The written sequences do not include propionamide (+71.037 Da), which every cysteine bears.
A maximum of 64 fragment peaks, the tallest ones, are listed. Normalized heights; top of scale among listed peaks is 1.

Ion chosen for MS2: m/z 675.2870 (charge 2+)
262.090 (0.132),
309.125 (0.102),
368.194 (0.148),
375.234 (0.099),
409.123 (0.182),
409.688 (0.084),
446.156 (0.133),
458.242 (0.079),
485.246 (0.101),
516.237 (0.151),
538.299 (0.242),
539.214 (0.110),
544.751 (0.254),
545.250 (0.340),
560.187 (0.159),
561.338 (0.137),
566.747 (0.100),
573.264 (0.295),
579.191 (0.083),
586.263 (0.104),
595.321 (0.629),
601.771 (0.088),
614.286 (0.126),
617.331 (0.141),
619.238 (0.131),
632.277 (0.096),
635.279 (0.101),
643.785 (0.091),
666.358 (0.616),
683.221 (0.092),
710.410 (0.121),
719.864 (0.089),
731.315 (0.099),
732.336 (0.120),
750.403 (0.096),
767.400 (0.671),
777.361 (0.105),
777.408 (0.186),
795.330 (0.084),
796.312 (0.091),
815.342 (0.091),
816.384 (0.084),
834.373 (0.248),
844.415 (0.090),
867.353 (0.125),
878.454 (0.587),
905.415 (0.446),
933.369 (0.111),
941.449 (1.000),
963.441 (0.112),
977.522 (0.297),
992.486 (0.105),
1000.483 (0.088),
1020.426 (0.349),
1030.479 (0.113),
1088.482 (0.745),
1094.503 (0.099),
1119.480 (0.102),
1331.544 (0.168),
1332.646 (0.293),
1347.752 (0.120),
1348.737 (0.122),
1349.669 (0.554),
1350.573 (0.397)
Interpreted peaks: 375.23 -> y3 +SLR, 538.30 -> y4 +Y, 595.32 -> y5 +G, 666.36 -> y6 +A, 767.40 -> y7 +T, 941.45 -> y8 +C, 1088.48 -> y9 +M(ox), 544.75 -> y9++, 262.09 -> b2 +SC, 409.12 -> b3 +M(ox), 545.25 -> y9++ isotope
Candidate: SCM(ox)CTAGYSLR
Confidence in the match: almost certain
Elemental formula: C53H88N16O19S3
Monoisotopic mass: 1348.5574 Da
Matched intensity: 37%
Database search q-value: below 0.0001
Species: Homo sapiens

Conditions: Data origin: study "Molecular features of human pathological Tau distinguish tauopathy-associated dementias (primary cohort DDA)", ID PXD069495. Sample origin: Homo sapiens. Recorded for this sample: material: cerebral cortex; clinical group: Alzheimer disease; extract: sarkosyl-insoluble fraction. Digestion of the proteins employed trypsin. Spectrometer: timsTOF Pro.